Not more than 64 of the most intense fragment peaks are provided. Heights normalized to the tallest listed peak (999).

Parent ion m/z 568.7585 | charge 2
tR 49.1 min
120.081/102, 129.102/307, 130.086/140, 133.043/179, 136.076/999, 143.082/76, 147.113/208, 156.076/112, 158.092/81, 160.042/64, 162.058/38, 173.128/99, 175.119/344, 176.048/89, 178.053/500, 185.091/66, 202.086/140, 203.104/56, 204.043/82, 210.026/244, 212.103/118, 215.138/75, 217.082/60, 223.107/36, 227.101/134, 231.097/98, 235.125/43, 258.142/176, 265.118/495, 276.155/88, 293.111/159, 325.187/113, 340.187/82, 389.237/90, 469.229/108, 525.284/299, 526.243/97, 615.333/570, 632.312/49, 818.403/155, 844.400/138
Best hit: YENDPELEK
How sure: high
Modified residues: none
Formula: C49H73N11O20
Monoisotopic mass: 1135.5033 Da
Precursor mass error: -0.8 ppm
Intensity explained: 52%
Cleavages seen: 5 of 8
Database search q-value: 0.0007
Protein match: Acireductone dioxygenase (ADI1, Q9BV57)
Protein positions: 46-54
Taxon: Homo sapiens
Fragment assignments:
120.081/102 <n/a>, 129.102/307 <y(1)-H2O>, 130.086/140 <y(1)-NH3>, 133.043/179 <n/a>, 136.076/999 <Y immonium>, 143.082/76 <n/a>, 147.113/208 <y(1)>, 156.076/112 <n/a>, 158.092/81 <n/a>, 160.042/64 <n/a>, 162.058/38 <n/a>, 173.128/99 <n/a>, 175.119/344 <n/a>, 176.048/89 <n/a>, 178.053/500 <n/a>, 185.091/66 <n/a>, 202.086/140 <n/a>, 203.104/56 <n/a>, 204.043/82 <n/a>, 210.026/244 <n/a>, 212.103/118 <n/a>, 215.138/75 <n/a>, 217.082/60 <n/a>, 223.107/36 <n/a>, 227.101/134 <int. PE>, 231.097/98 <n/a>, 235.125/43 <n/a>, 258.142/176 <y(2)-H2O>, 265.118/495 <a(2)>, 276.155/88 <y(2)>, 293.111/159 <b(2)>, 325.187/113 <n/a>, 340.187/82 <int. PEL>, 389.237/90 <y(3)>, 469.229/108 <int. PELE>, 525.284/299 <n/a>, 526.243/97 <n/a>, 615.333/570 <y(5)>, 632.312/49 <n/a>, 818.403/155 <n/a>, 844.400/138 <y(7)>

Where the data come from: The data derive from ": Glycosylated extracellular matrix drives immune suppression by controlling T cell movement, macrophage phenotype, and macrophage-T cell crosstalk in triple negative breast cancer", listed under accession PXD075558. Organism: Homo sapiens. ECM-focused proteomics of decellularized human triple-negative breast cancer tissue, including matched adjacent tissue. Peptides were generated by digestion with trypsin. The instrument in this experiment was Q Exactive.